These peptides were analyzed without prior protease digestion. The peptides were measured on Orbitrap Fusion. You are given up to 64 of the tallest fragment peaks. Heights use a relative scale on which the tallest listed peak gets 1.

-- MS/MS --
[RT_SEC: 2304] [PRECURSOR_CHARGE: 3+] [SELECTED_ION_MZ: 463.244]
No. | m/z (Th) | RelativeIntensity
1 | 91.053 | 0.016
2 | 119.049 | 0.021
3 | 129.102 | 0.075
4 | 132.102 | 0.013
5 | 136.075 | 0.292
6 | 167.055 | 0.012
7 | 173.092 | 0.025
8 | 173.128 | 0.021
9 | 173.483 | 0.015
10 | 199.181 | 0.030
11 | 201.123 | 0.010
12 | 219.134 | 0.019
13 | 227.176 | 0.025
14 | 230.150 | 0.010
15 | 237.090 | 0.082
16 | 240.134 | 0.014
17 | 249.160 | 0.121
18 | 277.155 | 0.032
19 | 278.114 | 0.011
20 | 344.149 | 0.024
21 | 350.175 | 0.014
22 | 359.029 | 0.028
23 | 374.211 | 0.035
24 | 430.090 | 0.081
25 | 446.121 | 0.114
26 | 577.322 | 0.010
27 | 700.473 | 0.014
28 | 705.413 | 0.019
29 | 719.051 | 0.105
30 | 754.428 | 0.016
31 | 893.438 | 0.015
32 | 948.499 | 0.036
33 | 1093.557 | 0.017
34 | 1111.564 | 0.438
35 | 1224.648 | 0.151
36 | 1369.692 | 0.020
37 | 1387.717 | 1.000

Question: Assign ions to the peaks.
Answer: {"132.102": "y(1)", "136.075": "immonium Y", "201.123": "y(2)-H2O", "219.134": "y(2)", "249.160": "a(2)", "277.155": "b(2)", "577.322": "y(5)", "705.413": "y(6)", "948.499": "y(8)", "1093.557": "y(9)-H2O", "1111.564": "y(9)", "1224.648": "y(10)", "1387.717": "p"}

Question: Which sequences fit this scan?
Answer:
#1 YLYNEKETKSL: 99%